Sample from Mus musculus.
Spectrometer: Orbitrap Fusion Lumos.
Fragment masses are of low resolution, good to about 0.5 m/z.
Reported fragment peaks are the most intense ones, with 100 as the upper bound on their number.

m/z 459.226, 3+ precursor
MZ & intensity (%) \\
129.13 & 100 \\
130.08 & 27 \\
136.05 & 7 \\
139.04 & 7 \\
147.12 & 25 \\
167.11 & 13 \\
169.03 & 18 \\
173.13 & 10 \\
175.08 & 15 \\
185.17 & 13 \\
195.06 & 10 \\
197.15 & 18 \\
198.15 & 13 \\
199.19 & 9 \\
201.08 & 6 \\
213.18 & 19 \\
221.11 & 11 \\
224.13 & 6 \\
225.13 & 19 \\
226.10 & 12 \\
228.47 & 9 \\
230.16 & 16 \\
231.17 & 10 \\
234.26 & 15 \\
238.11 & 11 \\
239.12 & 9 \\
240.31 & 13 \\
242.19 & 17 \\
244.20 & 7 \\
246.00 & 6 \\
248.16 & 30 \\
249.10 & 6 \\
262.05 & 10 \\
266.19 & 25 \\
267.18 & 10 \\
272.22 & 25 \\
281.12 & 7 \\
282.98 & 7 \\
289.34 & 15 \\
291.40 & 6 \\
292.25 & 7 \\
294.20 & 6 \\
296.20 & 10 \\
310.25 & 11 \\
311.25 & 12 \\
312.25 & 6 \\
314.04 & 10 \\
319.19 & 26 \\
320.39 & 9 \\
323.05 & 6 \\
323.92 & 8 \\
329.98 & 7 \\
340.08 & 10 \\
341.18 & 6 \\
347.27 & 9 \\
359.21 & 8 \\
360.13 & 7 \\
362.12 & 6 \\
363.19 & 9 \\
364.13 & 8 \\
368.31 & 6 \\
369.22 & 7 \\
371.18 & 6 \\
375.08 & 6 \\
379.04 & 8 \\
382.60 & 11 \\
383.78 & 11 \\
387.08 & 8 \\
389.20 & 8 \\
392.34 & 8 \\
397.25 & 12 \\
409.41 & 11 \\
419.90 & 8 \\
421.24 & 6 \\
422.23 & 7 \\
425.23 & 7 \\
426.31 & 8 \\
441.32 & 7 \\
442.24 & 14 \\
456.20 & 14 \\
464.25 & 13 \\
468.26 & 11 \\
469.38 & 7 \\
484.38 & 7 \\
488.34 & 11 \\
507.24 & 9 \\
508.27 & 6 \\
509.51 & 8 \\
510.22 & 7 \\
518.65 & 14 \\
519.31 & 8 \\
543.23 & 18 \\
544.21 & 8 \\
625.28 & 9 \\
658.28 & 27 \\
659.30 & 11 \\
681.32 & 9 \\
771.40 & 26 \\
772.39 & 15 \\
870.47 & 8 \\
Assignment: LKS[Phospho]PVLDSHGDK, probability 0.99
PTMs: phosphorylation on S3
Monoisotopic mass: 1374.6544 Da
Matched intensity: 30%
Bond coverage: 10 of 11
Identified fragments:
ion	m/z
y1-H2O	129.13
y6	658.28
y3	319.19
y7	771.40
y1	147.12
b2-NH3	225.13
y5	543.23
b2	242.19
y7+i	772.39
y4	456.20
b3-H3PO4	311.25
y6+i	659.30
y2	262.05
y5+i	544.21
y8	870.47
y2-H2O	244.20
y9^2	484.38
b7-H3PO4^2	368.31